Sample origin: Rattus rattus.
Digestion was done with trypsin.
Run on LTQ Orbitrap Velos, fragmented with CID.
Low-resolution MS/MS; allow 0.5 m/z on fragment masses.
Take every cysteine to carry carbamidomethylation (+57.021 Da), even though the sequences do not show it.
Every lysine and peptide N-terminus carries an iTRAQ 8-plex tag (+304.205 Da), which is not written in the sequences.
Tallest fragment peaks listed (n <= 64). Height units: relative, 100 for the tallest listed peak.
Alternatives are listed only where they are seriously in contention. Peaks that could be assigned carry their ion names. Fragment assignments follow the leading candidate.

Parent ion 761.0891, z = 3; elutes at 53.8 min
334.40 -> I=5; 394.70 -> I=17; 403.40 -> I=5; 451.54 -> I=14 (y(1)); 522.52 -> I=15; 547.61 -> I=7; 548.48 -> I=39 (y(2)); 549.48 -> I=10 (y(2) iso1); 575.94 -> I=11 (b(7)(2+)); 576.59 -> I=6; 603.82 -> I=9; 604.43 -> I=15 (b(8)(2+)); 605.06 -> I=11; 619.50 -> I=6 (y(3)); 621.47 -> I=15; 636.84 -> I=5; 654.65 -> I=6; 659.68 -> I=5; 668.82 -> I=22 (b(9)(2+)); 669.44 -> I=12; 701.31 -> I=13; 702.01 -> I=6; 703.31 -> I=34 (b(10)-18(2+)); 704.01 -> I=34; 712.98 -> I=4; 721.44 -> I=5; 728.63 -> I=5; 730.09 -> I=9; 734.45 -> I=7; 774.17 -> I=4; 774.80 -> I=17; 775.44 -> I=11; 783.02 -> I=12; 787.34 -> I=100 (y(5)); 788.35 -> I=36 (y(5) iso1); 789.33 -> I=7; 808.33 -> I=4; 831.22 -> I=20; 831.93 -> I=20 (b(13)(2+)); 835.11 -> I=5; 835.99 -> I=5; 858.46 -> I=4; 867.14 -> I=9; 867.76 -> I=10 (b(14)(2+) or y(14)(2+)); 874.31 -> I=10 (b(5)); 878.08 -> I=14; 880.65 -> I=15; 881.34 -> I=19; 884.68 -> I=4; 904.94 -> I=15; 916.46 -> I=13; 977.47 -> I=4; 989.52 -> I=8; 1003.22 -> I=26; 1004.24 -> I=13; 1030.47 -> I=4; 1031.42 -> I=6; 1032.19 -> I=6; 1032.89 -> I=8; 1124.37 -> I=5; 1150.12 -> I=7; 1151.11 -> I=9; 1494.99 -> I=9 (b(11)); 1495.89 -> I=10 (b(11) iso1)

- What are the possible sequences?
  EIDVLEFGESAPAAPK
Estimated confidence: 99%

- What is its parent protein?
  Paralemmin-1 (Palm, Q920Q0, Rattus norvegicus), residues 94 to 109.